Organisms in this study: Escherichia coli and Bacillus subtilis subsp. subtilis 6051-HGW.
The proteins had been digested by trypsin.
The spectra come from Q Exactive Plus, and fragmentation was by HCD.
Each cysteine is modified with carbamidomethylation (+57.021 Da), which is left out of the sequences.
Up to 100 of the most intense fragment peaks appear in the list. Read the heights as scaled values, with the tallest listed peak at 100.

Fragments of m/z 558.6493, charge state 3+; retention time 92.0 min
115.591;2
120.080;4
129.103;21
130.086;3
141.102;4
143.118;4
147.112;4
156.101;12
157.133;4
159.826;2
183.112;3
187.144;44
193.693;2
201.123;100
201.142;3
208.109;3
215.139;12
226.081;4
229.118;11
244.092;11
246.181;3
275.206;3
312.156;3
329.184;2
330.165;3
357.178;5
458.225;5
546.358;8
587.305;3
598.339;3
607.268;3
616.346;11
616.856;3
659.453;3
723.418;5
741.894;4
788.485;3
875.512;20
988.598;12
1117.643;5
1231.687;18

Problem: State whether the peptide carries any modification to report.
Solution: No modifications to list.

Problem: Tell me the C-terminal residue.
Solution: Lysine, i.e. K.

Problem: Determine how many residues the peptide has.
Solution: It has 15 residues.

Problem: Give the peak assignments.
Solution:
* 147.112 = y1
* 275.206 = y2
* 546.358 = y5
* 788.485 = y7
* 875.512 = y8
* 988.598 = y9
* 1117.643 = y10
* 1231.687 = y11
* 616.346 = y11²⁺
* 723.418 = y13²⁺
* 229.118 = b2
* 330.165 = b3
* 129.103 = y1-H2O
* 130.086 = y1-NH3
* 312.156 = b3-H2O
* 201.123 = a2
* 187.144 = IT-CO internal
* 215.139 = IT internal
* 226.081 = NE-H2O internal
* 244.092 = NE internal
* 357.178 = INE internal
* 458.225 = TINE internal

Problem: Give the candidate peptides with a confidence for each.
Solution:
#1 DITINELSEITGIKK: high, 99%

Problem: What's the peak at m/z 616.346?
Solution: m/z 616.346 is assigned as y11²⁺, that is, the last 11 residues (NELSEITGIKK), charge 2+.

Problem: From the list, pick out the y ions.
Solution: y1, y2, y5, y7, y8, y9, y10, y11 and y13.